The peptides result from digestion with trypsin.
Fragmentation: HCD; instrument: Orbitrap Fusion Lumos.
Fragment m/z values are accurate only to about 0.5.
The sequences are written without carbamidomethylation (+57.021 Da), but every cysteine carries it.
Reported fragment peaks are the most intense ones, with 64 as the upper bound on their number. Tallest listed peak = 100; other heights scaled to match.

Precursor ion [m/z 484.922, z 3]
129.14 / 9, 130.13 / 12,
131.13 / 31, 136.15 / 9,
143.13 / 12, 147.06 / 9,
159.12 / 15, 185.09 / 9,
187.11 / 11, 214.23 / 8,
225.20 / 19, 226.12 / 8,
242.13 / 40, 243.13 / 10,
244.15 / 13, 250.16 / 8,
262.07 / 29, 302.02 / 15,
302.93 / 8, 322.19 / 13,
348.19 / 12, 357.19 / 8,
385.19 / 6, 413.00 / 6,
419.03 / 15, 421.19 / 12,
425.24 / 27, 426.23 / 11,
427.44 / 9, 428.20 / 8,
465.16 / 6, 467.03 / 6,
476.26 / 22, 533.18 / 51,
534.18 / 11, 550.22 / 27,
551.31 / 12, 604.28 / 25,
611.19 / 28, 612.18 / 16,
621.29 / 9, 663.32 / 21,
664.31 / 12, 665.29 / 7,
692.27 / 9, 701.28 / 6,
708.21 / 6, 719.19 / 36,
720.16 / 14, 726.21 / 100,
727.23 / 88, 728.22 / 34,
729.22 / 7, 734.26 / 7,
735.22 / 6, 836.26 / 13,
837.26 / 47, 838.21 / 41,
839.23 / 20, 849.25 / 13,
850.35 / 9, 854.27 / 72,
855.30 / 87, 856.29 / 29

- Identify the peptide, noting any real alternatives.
  IAHVELADAGQYR[+10.0083]
Reliability: 99%

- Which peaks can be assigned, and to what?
  136.15 is immonium Y, 185.09 is y1+ or b2+, 322.19 is b3+, 348.19 is y2+, 421.19 is b4+, 425.24 is b8++, 476.26 is y3+, 533.18 is y4+, 534.18 is y4+ 13C, 550.22 is b5+, 551.31 is b5+ 13C, 604.28 is y5+, 663.32 is b6+, 701.28 is y6-H2O+, 719.19 is y6+, 720.16 is y6+ 13C, 734.26 is b7+

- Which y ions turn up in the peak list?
  y2, y3, y4, y5 and y6.

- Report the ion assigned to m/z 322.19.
  Assignment for m/z 322.19: b3+, i.e. the first 3 residues (IAH), charge 1+.

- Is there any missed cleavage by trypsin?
  Zero.